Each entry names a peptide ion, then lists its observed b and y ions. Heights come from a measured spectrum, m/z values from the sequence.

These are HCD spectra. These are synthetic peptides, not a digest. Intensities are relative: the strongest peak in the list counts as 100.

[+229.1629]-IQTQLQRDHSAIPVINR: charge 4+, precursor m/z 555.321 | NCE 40
175.119	44 <y1>
289.162	5 <y2>
299.687	20 <y5²⁺>
343.254	12 <b1>
402.246	27 <y3>
450.588	13 <b9³⁺>
471.313	13 <b2>
479.598	11 <b10³⁺>
501.314	26 <y4>
503.277	3 <b11³⁺>
549.335	5 <b7²⁺>
572.361	8 <b3>
598.367	100 <y5>
606.849	47 <b8²⁺>
675.378	24 <b9²⁺>
700.419	9 <b4>
711.451	4 <y6>
718.894	18 <b10²⁺>
759.929	2 <y13²⁺>
782.488	3 <y7>
813.503	2 <b5>
1349.749	2 <b9>

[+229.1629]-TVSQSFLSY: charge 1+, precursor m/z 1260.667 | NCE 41
182.081	2 <y1>
269.113	2 <y2>
331.218	100 <b1>
430.286	47 <b2>
517.318	49 <b3>
645.377	47 <b4>
732.409	33 <b5>
879.477	6 <b6>

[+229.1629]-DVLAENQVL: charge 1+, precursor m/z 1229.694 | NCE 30
345.197	33 <b1>
444.266	44 <b2>
557.350	76 <b3>
628.387	67 <b4>
757.429	79 <b5>
786.436	1 <y7>
871.472	46 <b6>
885.504	2 <y8>
999.531	100 <b7>
1098.599	87 <b8>

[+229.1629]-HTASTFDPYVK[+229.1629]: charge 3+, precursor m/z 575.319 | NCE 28
367.229	8 <b1>
368.234	100 <y4²⁺>
376.276	62 <y1>
425.747	15 <y5²⁺>
475.344	77 <y2>
495.248	100 <b7²⁺>
539.314	15 <b3>
543.775	23 <b8²⁺>
626.346	15 <b4>
638.407	38 <y3>
727.394	15 <b5>
735.460	77 <y4>
850.487	15 <y5>
874.462	15 <b6>
989.489	69 <b7>

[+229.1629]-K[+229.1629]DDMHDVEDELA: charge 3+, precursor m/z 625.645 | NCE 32
203.139	17 <y2>
351.731	6 <b2²⁺>
409.245	28 <b3²⁺>
474.765	13 <b4²⁺>
543.294	23 <b5²⁺>
600.808	100 <b6²⁺>
650.342	26 <b7²⁺>
702.455	3 <b2>
714.863	21 <b8²⁺>
772.377	58 <b9²⁺>
817.482	6 <b3>
836.898	38 <b10²⁺>
948.522	1 <b4>

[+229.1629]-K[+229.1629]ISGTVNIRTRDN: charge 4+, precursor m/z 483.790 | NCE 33
133.061	5 <y1>
248.088	2 <y2>
294.218	16 <b1²⁺>
350.760	7 <b2²⁺>
387.714	2 <y6²⁺>
394.276	7 <b3²⁺>
404.189	3 <y3>
422.786	13 <b4²⁺>
473.310	100 <b5²⁺>
476.641	13 <b9³⁺>
505.237	14 <y4>
510.324	3 <b10³⁺>
522.845	37 <b6²⁺>
579.866	41 <b7²⁺>
616.821	9 <y11²⁺>
636.408	4 <b8²⁺>
673.363	6 <y12²⁺>

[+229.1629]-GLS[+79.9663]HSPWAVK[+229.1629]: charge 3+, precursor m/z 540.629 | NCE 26
352.670	5 <b4²⁺>
366.734	5 <y4²⁺>
376.276	33 <y1>
396.186	10 <b5²⁺>
400.276	2 <b2>
415.260	100 <y5²⁺>
444.713	3 <b6²⁺>
458.776	11 <y6²⁺>
475.344	41 <y2>
537.752	9 <b7²⁺>
546.381	68 <y3>
573.271	9 <b8²⁺>
622.805	1 <b9²⁺>
704.333	3 <b4>
732.461	16 <y4>
791.365	6 <b5>
829.513	19 <y5>